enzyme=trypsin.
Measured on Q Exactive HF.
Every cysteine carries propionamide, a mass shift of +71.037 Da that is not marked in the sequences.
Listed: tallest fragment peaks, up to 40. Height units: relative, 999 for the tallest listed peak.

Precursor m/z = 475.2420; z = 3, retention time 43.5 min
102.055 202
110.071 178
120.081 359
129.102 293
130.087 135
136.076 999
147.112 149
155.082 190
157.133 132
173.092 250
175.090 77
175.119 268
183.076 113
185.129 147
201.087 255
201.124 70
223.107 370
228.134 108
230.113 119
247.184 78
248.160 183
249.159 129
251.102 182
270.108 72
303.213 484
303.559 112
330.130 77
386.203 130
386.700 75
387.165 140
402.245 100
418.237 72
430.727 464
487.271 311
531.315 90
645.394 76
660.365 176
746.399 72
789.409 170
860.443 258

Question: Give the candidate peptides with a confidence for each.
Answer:
#1 EASYIAEELDKR 99%

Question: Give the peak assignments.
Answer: 102.06 a1+ | 136.08 imm Y | 157.13 int IA-CO | 173.09 a2+ | 175.12 y1+ | 183.08 b2-H2O+ | 185.13 int IA | 201.09 b2+ | 223.11 int SY-CO | 251.10 int SY | 270.11 b3-H2O+ | 303.21 y2+ | 330.13 int AEE | 386.20 y6-H2O++ | 418.24 y3+ | 430.73 y7++ | 487.27 y8++ | 660.37 y5+ | 789.41 y6+ | 860.44 y7+